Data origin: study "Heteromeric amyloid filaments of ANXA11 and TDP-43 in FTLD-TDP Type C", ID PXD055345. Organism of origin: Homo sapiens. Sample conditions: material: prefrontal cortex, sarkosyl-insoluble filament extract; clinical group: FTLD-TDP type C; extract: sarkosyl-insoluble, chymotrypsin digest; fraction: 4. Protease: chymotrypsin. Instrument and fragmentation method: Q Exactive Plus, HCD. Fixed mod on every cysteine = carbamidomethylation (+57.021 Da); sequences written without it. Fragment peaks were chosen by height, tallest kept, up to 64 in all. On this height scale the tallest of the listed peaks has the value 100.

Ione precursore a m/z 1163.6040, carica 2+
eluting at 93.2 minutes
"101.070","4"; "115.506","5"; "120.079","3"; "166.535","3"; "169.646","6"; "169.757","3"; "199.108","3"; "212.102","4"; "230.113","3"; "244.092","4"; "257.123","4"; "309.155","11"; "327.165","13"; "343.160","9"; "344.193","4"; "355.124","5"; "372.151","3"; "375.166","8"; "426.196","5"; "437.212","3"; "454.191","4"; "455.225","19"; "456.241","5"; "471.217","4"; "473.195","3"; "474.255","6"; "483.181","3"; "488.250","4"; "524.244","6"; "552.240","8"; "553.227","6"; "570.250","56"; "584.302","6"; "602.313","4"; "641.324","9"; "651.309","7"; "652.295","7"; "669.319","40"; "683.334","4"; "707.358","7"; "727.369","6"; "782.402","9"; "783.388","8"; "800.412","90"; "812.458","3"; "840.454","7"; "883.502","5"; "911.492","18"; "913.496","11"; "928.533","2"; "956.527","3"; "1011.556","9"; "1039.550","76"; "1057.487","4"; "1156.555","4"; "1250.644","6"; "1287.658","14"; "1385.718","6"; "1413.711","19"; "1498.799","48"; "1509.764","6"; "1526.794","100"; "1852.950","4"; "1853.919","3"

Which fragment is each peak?
m/z 101.070: immonium Q
m/z 199.108: internal-PT
m/z 212.102: internal-PN
m/z 230.113: internal-TQ
m/z 244.092: internal-QD
m/z 257.123: internal-QQ
m/z 309.155: internal-PTQ-H2O
m/z 327.165: internal-PTQ
m/z 343.160: b3
m/z 372.151: internal-QQD
m/z 375.166: internal-PNY
m/z 455.225: internal-PTQQ
m/z 456.241: b4
m/z 471.217: internal-QQDV
m/z 473.195: internal-TQQD
m/z 474.255: y4
m/z 488.250: internal-PNYI
m/z 570.250: internal-PTQQD
m/z 584.302: y5-H2O
m/z 602.313: y5
m/z 669.319: internal-PTQQDV
m/z 707.358: b12++
m/z 727.369: b6
m/z 782.402: y7-H2O
m/z 783.388: y7-NH3
m/z 800.412: y7
m/z 812.458: a7
m/z 840.454: b7
m/z 883.502: a8
m/z 911.492: b8
m/z 913.496: y8
m/z 1011.556: a9
m/z 1039.550: b9
m/z 1250.644: b11
m/z 1287.658: y11
m/z 1385.718: a12
m/z 1413.711: b12
m/z 1498.799: a13
m/z 1509.764: b13-NH3
m/z 1526.794: b13
m/z 1852.950: b16
m/z 1853.919: y16-NH3

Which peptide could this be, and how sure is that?
LNDLDRIAQPNYIPTQQDVL (very strong)

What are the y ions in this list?
y4, y5, y7, y8 and y11.